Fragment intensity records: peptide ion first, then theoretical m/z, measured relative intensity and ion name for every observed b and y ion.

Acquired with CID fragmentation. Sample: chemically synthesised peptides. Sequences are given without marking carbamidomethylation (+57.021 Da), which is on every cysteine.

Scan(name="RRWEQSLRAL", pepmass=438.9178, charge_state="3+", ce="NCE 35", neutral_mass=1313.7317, moz=[132.1019, 157.1084, 180.1237, 203.1390, 236.6657, 250.1480, 280.1818, 313.2095, 314.6693, 344.2110, 359.2401, 408.7323, 422.2146, 472.3242, 478.7567, 499.2888, 501.7720, 559.3562, 579.8226, 592.3258, 628.3314, 687.4148, 756.3900, 816.4574, 843.4220, 956.5061, 1002.5367], h=[7, 10, 1, 8, 14, 8, 3, 10, 76, 1, 27, 11, 30, 31, 36, 1, 3, 78, 8, 6, 100, 38, 1, 6, 1, 1, 7], ann=["y1", "b2²⁺", "y3²⁺", "y2", "y4²⁺", "b3²⁺", "y5²⁺", "b2", "b4²⁺", "y6²⁺", "y3", "y7²⁺", "b6²⁺", "y4", "b7²⁺", "b3", "y8²⁺", "y5", "y9²⁺", "b9²⁺", "b4", "y6", "b5", "y7", "b6", "b7", "y8"])

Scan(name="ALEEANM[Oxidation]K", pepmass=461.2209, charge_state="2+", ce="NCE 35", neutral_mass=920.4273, moz=[147.1128, 185.1284, 240.1178, 294.1482, 314.1711, 369.1603, 408.1911, 425.7024, 443.2137, 479.2282, 514.2507, 608.2708, 628.2937, 737.3134, 775.3291, 850.3975], h=[3, 10, 1, 2, 11, 11, 14, 11, 43, 9, 4, 18, 3, 100, 10, 1], ann=["y1", "b2", "y4²⁺", "y2", "b3", "y6²⁺", "y3", "y7²⁺", "b4", "y4", "b5", "y5", "b6", "y6", "b7", "y7"])

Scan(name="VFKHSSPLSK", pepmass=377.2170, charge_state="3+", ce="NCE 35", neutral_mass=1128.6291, moz=[117.5761, 147.1128, 174.1181, 188.1232, 222.6445, 234.1448, 247.1441, 256.6526, 266.1605, 300.1686, 309.6765, 343.6847, 347.2289, 375.2391, 392.2110, 442.2534, 444.2816, 448.7531, 492.2691, 512.2980, 515.7877, 531.3137, 599.3300, 618.3457, 686.3621, 755.4046, 783.4148, 883.4996, 896.4988], h=[1, 5, 1, 1, 18, 6, 17, 9, 3, 8, 3, 22, 4, 1, 1, 50, 51, 4, 11, 3, 100, 7, 1, 11, 4, 13, 1, 1, 1], ann=["y2²⁺", "y1", "y3²⁺", "b3²⁺", "y4²⁺", "y2", "b2", "b4²⁺", "y5²⁺", "b5²⁺", "y6²⁺", "b6²⁺", "y3", "b3", "b7²⁺", "y8²⁺", "y4", "b8²⁺", "b9²⁺", "b4", "y9²⁺", "y5", "b5", "y6", "b6", "y7", "b7", "y8", "b8"])

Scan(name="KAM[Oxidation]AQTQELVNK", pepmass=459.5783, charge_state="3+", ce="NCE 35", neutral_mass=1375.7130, moz=[147.1128, 174.0910, 200.1394, 237.1577, 261.1557, 273.6389, 301.6790, 324.1627, 347.1747, 360.2242, 365.7083, 388.1920, 416.2322, 418.2119, 452.7133, 473.3082, 480.2614, 509.2553, 515.7800, 546.2704, 558.7896, 589.2977, 602.3508, 624.8163, 647.3181, 730.4094, 775.3767, 831.4570, 904.4193, 1116.5718], h=[4, 1, 3, 1, 25, 7, 12, 32, 16, 45, 18, 37, 44, 7, 64, 41, 1, 37, 15, 61, 19, 8, 100, 7, 11, 20, 5, 8, 2, 1], ann=["y1", "b3²⁺", "b2", "y4²⁺", "y2", "b5²⁺", "y5²⁺", "b6²⁺", "b3", "y3", "y6²⁺", "b7²⁺", "y7²⁺", "b4", "b8²⁺", "y4", "y8²⁺", "b9²⁺", "y9²⁺", "b5", "b10²⁺", "y10²⁺", "y5", "y11²⁺", "b6", "y6", "b7", "y7", "b8", "b10"])

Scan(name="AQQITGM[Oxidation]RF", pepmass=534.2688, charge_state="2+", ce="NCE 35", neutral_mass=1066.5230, moz=[166.0863, 200.1030, 314.1496, 322.1874, 328.1616, 434.7209, 441.2456, 451.7293, 469.2228, 498.7502, 526.2442, 542.2933, 599.3148, 627.2919, 740.3760, 746.3502, 868.4346, 902.4512], h=[5, 29, 4, 12, 41, 32, 46, 41, 9, 6, 82, 8, 2, 100, 54, 5, 82, 1], ann=["y1", "b2", "y5²⁺", "y2", "b3", "y7²⁺", "b4", "b8²⁺", "y3", "y8²⁺", "y4", "b5", "b6", "y5", "y6", "b7", "y7", "b8"])

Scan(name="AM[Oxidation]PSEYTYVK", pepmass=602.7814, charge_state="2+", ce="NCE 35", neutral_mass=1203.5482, moz=[219.0798, 246.1812, 316.1326, 403.1646, 409.2445, 445.2187, 493.7451, 510.2922, 532.2072, 567.2628, 673.3555, 695.2705, 796.3182, 802.3981, 889.4302, 959.3815, 986.4829, 1058.4500], h=[13, 1, 1, 1, 1, 1, 10, 1, 1, 1, 2, 1, 1, 1, 1, 1, 100, 1], ann=["b2", "y2", "b3", "b4", "y3", "y7²⁺", "y8²⁺", "y4", "b5", "y9²⁺", "y5", "b6", "b7", "y6", "y7", "b8", "y8", "b9"])